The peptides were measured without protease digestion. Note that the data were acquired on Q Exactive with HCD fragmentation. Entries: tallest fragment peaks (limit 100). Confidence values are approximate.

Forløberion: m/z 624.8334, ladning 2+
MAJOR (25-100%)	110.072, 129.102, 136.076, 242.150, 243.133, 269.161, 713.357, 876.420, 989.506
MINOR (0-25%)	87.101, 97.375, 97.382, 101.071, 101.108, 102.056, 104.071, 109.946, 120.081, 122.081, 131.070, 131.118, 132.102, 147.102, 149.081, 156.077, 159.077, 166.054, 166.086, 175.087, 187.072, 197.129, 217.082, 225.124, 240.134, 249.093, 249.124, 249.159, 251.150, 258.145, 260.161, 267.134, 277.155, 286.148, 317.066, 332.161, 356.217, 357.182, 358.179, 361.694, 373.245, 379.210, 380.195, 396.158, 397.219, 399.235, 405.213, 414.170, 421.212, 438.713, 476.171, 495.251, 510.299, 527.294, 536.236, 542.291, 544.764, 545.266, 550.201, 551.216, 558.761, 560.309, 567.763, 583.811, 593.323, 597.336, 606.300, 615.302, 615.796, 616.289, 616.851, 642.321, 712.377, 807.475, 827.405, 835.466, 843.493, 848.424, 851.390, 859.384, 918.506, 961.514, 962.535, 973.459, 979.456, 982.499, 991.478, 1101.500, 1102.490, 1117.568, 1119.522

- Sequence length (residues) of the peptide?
  Residue count: 10.

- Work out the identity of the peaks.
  [(132.102, "y1"), (260.161, "y2"), (373.245, "y3"), (286.148, "b2"), (399.235, "b3"), (527.294, "b4"), (642.321, "b5"), (713.357, "b6"), (357.182, "b6^2"), (876.420, "b7"), (438.713, "b7^2"), (989.506, "b8"), (495.251, "b8^2"), (1117.568, "b9"), (242.150, "y2-18"), (243.133, "y2-17"), (356.217, "y3-17"), (848.424, "a7"), (961.514, "a8"), (405.213, "int YLQ"), (101.071, "Imm-Q"), (102.056, "Imm-E"), (136.076, "Imm-Y")]

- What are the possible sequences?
  REIQDAYLQL
Confidence in the match: 0.99